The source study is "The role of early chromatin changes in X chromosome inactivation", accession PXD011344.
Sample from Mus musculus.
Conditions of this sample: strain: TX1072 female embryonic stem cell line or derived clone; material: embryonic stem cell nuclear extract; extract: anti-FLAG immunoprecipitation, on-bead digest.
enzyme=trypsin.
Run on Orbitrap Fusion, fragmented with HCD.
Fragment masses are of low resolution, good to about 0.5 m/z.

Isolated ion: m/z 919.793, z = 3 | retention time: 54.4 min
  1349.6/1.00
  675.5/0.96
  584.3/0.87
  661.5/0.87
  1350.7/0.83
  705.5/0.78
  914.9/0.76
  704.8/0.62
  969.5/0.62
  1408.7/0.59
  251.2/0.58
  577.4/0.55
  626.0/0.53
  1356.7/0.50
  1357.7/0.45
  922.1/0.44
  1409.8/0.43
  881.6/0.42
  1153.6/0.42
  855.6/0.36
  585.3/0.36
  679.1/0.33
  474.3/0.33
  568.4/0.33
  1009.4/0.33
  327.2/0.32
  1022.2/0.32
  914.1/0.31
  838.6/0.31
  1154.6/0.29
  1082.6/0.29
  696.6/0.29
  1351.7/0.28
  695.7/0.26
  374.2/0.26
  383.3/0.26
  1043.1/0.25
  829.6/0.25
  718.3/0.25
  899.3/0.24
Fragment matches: y3 374.2 | y5 584.3 | y8 855.6 | y9 969.5 | y10 1082.6 | y14 1408.7 | y14^2+ 704.8 | b2 251.2 | b6 718.3 | b7 881.6 | b8 1009.4 | b11^2+ 626.0 | b12 1349.6 | b12^2+ 675.5 | b16^2+ 838.6 | b16-18^2+ 829.6 | b20-18^2+ 1022.2 | b10^2+ or y11^2+ 577.4 | b10 or y11 1153.6 | p-18^3+ 914.1 | y5 isotope 585.3 | b12 isotope 1350.7 | y14 isotope 1409.8
Putative peptide: LHMAQHYQSGPVPGTAINGTLPLSHM
How sure: 90%
Other possibilities: -
PTMs: none | Theoretical neutral mass: 2756.3527 Da | Matched intensity: 62% | Protein match: SRY (sex determining region Y)-box 2 (Sox2, Q60I23) | Location: 294-319 | Residues the ladder does not order: L1-H2, M3-H6, S9-P11, P13-A16, G19-L21, P22-L23, S24-M26